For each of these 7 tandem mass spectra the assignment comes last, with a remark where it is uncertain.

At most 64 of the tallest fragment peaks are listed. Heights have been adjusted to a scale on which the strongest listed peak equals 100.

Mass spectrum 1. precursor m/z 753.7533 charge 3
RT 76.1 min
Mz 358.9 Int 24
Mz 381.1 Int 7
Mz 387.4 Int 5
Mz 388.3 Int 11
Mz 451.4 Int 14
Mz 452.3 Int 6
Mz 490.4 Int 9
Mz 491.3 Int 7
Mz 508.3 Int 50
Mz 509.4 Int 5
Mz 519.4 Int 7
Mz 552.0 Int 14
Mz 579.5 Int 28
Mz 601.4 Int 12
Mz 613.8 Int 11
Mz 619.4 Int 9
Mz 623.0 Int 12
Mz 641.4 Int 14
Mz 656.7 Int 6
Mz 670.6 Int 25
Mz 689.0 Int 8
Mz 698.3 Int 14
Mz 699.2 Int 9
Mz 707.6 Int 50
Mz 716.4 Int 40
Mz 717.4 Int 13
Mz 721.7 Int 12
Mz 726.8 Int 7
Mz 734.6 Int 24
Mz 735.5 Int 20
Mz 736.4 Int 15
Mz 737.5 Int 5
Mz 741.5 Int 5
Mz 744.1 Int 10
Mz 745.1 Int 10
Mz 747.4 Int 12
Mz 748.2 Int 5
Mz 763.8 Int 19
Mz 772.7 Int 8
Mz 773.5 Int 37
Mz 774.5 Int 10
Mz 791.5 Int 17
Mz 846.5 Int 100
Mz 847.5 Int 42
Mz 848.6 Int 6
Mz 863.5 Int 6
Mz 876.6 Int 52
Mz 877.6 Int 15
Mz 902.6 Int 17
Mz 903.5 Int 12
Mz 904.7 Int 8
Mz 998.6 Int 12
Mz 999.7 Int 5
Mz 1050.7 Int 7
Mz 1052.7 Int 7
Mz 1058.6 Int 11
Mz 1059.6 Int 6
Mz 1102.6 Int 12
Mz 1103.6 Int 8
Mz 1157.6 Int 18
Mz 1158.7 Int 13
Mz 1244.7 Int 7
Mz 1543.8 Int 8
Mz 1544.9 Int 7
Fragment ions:
ion	m/z
b5	846.5
b14++	876.6
y11++	707.6
y2	508.3
b5 13C	847.5
y4	716.4
y5	773.5
b8++	579.5
b10-H2O++	670.6
y4++	358.9
b8	1157.6
y6	902.6
y8++	552.0
y1	451.4
y4 13C	717.4
b8 13C	1158.7
y7-NH3	998.6
b4	747.4
y6 13C	903.5
b9++	623.0
y9++ or y3-H2O	601.4
y8	1102.6
b9-H2O++	613.8
b7	1058.6
y5 13C	774.5
b11++	744.1
y3	619.4
y2-H2O	490.4
y8 13C	1103.6
b12++	772.7
b12	1543.8
b12 13C	1544.9
b9	1244.7
b2	519.4
b7 13C	1059.6
y7-NH3 13C	999.7
y5++	387.4
y2 13C	509.4
b4 13C	748.2
Interpretation: (+304.21)-VDVEVPDVSLEGPE(-18.01)GK(+304.21)
Assignment confidence: strong
Could also be: none
Modified residues: a TMTpro tag on the N-terminus, dehydration on E14 and a TMTpro tag on K16
Share of listed intensity explained: 74%
Backbone bonds with an ion: 12 of 15

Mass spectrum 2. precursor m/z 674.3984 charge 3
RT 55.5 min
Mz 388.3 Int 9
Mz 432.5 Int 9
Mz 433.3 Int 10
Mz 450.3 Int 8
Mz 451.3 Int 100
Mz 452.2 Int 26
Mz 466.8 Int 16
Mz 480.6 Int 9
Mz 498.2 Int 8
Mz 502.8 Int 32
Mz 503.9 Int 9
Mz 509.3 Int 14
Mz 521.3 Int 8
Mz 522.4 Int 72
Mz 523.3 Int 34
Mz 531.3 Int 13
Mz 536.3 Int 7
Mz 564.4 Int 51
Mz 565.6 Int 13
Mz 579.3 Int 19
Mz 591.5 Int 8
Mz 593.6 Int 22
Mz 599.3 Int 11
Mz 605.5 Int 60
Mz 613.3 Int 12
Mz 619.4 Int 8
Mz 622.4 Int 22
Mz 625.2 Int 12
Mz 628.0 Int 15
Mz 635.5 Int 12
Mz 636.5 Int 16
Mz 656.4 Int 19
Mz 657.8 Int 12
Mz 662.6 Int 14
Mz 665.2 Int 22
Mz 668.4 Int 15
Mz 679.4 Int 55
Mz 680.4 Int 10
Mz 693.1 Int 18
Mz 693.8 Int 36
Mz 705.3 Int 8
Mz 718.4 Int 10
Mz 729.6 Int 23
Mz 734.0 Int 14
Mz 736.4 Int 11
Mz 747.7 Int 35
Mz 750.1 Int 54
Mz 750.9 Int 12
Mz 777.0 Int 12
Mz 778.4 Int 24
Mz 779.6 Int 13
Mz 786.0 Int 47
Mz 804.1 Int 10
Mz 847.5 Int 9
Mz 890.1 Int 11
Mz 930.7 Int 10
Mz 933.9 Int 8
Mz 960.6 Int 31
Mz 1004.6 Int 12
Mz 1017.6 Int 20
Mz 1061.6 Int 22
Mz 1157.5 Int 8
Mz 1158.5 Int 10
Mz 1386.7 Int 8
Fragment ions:
ion	m/z
y1	451.3
y7-H2O++	522.4
y3	679.4
y2	564.4
b12++	786.0
y8++	747.7
y6++	502.8
b6	960.6
y1 13C	452.2
y4	778.4
b11++	729.6
b9++	622.4
y7	1061.6
b7	1017.6
precursor-H2O+++	668.4
b7++	509.3
y7++	531.3
y4 13C	779.6
y2 13C	565.6
y6	1004.6
b12-H2O++	777.0
y11++	890.1
y3 13C	680.4
y1-H2O	433.3
y9++	804.1
y9+++	536.3
Interpretation: LEGDLK(+304.21)GPEVDIK(+304.21)
Assignment confidence: very strong
Could also be: none
Modified residues: a TMTpro tag on K6 and a TMTpro tag on K13
Share of listed intensity explained: 54%
Backbone bonds with an ion: 9 of 12

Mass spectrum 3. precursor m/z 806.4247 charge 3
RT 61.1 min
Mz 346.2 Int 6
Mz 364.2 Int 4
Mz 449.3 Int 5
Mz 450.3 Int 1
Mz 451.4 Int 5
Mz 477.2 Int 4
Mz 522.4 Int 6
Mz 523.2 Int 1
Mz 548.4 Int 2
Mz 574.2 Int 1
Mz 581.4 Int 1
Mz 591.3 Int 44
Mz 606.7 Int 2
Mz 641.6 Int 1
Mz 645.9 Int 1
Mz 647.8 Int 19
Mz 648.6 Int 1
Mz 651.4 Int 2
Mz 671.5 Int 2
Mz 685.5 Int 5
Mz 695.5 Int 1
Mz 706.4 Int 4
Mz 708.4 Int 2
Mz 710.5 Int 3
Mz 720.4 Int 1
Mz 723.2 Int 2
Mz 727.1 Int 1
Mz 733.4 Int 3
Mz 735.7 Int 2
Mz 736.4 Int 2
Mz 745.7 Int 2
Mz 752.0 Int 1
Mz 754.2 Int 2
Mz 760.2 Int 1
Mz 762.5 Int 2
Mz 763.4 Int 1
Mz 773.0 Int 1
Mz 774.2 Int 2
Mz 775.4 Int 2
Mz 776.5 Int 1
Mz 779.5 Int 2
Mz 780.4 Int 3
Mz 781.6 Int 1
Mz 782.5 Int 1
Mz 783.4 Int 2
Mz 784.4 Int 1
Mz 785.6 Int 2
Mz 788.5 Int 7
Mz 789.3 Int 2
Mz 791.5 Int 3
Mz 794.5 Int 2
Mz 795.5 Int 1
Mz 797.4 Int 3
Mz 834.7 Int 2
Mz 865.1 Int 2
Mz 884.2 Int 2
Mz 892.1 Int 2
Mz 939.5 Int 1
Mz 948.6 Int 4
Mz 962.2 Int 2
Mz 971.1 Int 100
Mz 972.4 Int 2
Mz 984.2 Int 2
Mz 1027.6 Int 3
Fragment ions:
ion	m/z
y11++	971.1
y11+++	647.8
b3-H2O	346.2
y2	522.4
y1	451.4
a4	449.3
b4	477.2
b13++	948.6
b3	364.2
y12++	1027.6
y4	780.4
b14++	984.2
y3	651.4
y9++	865.1
b12++	884.2
y2 13C	523.2
Interpretation: YSLIPDEEEEK(+304.21)EEAK(+304.21)
Assignment confidence: very strong
Could also be: none
Modified residues: a TMTpro tag on K11 and a TMTpro tag on K15
Share of listed intensity explained: 56%
Backbone bonds with an ion: 7 of 14

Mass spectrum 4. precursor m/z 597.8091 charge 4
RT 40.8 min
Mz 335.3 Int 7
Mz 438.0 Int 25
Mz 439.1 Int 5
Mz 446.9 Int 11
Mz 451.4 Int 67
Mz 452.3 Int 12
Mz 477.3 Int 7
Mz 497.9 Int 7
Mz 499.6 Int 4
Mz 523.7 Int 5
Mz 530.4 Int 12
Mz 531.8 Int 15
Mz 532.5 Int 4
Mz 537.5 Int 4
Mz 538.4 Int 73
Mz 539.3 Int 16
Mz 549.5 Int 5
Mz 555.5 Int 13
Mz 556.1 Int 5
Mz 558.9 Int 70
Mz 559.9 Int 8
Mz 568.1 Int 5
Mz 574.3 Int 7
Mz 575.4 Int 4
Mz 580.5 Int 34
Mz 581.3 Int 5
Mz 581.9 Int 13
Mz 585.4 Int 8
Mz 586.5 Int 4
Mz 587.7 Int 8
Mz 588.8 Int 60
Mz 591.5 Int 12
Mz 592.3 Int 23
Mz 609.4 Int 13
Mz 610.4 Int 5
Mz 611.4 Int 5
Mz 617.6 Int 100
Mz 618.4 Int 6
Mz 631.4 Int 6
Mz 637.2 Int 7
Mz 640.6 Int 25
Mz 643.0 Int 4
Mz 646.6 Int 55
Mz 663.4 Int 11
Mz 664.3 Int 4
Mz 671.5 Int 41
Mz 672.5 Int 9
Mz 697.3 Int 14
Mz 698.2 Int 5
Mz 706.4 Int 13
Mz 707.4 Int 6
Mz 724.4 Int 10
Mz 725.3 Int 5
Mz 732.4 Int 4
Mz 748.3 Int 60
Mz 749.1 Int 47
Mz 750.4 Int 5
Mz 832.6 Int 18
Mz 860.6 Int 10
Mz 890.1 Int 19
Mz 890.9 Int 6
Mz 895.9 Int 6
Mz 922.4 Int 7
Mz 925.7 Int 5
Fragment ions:
ion	m/z
y2	538.4
b8++	558.9
y1	451.4
b13++	748.3
b11++ or y18+++	671.5
b16++	890.1
b15++	832.6
y2 13C	539.3
b4	697.3
y3	609.4
y4-H2O	706.4
y1 13C	452.3
b7++	530.4
y6++	446.9
y4	724.4
b2	477.3
b6	922.4
b4 13C	698.2
y4 13C	725.3
y3 13C	610.4
b10++	643.0
Interpretation: (+304.21)-ATC(+45.99)APQHGAPGPGPADASK(+304.21) with an M+1 precursor
Assignment confidence: very strong
Could also be: none
Modified residues: a TMTpro tag on the N-terminus, methylthio (MMTS) blocking on C3 and a TMTpro tag on K19
Share of listed intensity explained: 44%
Backbone bonds with an ion: 11 of 18

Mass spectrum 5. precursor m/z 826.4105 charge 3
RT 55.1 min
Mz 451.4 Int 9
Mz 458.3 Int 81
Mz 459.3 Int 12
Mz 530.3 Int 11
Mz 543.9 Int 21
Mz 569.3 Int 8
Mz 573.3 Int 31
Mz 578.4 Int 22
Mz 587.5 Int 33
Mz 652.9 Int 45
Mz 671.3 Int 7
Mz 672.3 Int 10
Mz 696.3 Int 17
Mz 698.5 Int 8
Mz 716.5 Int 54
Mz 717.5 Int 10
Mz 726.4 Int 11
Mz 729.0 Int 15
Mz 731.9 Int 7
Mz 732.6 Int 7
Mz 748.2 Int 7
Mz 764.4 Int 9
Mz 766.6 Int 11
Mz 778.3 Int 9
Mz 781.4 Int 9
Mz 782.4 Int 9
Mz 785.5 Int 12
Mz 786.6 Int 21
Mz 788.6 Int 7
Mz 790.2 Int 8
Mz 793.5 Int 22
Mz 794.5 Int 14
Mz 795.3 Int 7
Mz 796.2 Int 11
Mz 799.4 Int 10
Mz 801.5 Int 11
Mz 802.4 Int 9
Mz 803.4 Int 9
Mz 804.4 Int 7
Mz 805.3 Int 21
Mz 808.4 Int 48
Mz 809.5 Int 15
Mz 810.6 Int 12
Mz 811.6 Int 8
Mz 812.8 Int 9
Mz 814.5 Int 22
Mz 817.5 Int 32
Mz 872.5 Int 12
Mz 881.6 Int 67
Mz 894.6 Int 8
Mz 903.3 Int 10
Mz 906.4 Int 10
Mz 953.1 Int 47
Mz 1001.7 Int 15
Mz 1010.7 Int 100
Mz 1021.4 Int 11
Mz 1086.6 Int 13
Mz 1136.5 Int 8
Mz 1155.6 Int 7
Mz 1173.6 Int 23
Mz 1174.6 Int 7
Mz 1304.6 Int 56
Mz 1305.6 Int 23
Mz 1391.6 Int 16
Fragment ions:
ion	m/z
b17++	1010.7
y4	458.3
y17++	881.6
y12	1304.6
b4	716.5
b16++	953.1
y12++	652.9
b9++	587.5
y5	573.3
b9	1173.6
y12 13C	1305.6
b8++	543.9
b13++	786.6
y13++	696.3
y13	1391.6
b12++	729.0
b17-H2O++	1001.7
b8	1086.6
y17-H2O++	872.5
y4 13C	459.3
a5	785.5
b2	530.3
y9	1021.4
b15++	903.3
y6	672.3
b4 13C	717.5
y8	906.4
y10	1136.5
b4-H2O	698.5
b15-H2O++	894.6
y14++	731.9
b9-H2O	1155.6
b11++	671.3
b9 13C	1174.6
Interpretation: K(+304.21)PSVPDSASPADDSFVDPGER
Assignment confidence: very strong
Could also be: none
Modified residues: a TMTpro tag on K1
Share of listed intensity explained: 68%
Backbone bonds with an ion: 11 of 20

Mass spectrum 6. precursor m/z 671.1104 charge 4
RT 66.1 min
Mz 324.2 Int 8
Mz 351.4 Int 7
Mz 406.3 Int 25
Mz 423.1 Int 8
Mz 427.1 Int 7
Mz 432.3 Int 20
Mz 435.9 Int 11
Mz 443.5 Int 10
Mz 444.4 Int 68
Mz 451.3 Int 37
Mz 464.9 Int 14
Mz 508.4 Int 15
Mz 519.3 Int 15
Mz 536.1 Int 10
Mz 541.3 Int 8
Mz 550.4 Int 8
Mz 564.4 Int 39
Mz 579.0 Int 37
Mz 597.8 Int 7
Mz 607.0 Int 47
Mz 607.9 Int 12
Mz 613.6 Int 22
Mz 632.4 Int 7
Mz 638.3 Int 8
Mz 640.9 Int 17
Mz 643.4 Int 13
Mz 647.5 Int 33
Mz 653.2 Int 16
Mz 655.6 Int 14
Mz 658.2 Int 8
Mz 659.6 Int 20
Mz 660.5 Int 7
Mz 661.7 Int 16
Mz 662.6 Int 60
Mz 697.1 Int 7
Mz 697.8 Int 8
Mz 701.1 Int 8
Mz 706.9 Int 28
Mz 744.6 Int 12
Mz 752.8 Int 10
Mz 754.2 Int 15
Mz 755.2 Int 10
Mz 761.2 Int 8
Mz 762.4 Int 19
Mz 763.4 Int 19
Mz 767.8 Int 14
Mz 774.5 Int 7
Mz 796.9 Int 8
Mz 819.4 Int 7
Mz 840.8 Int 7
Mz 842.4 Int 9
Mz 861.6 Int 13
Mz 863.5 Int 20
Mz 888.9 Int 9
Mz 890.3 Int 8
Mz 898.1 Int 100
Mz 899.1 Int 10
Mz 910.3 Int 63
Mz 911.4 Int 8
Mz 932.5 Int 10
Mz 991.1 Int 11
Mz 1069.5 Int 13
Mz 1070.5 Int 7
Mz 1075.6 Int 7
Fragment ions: nothing assigned
Interpretation: not identified

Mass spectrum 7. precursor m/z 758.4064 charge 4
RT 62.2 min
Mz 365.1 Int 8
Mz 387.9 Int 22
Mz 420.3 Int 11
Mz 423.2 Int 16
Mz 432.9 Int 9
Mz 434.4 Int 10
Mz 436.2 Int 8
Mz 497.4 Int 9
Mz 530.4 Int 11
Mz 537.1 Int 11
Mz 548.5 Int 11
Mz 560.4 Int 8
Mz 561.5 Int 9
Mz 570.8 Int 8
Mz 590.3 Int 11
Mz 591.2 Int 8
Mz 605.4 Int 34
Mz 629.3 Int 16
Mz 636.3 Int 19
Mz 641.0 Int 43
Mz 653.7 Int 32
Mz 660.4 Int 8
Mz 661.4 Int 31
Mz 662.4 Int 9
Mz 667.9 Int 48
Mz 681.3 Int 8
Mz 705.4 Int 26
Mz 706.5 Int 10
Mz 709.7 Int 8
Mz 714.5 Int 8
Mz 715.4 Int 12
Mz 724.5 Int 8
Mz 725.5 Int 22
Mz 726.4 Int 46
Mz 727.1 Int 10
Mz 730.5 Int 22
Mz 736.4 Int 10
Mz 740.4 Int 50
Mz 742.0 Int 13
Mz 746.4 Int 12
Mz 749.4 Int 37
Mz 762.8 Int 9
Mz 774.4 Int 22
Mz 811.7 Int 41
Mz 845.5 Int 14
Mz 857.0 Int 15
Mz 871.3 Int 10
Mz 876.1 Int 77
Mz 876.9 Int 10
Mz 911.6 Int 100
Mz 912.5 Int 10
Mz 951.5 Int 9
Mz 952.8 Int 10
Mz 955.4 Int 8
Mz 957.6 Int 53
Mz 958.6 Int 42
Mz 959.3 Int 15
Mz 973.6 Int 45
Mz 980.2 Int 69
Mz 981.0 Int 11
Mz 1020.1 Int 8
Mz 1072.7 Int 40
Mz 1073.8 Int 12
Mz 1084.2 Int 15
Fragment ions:
ion	m/z
y13++	911.6
y12++	876.1
y14++	980.2
y8++	667.9
b7	973.6
b10++	641.0
y11++	811.7
b8	1072.7
b9++	605.4
b4	661.4
b11++	705.4
y9++	725.5
b5	774.4
b18++	1084.2
b6	845.5
b8 13C	1073.8
b1	420.3
b3	590.3
b4 13C	662.4
b12++	762.8
y4++	432.9
Interpretation: (+304.21)-DLGALAQVHAEN(+0.98)GDIVEEEQK(+304.21)R
Assignment confidence: strong
Could also be: none
Modified residues: a TMTpro tag on the N-terminus, deamidation on N12 and a TMTpro tag on K21
Share of listed intensity explained: 51%
Backbone bonds with an ion: 14 of 21

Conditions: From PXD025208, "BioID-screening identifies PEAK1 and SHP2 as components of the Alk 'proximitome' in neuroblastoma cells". Organism: Homo sapiens. Conditions of this sample: strain: neuroblastoma cell line expressing inducible ALK-BirA*; material: cells; extract: streptavidin pull-down of biotinylated proteins. Digestion of the proteins employed trypsin. Setup: Orbitrap Fusion Lumos, CID. MS2 resolution: low (0.5 m/z tolerance).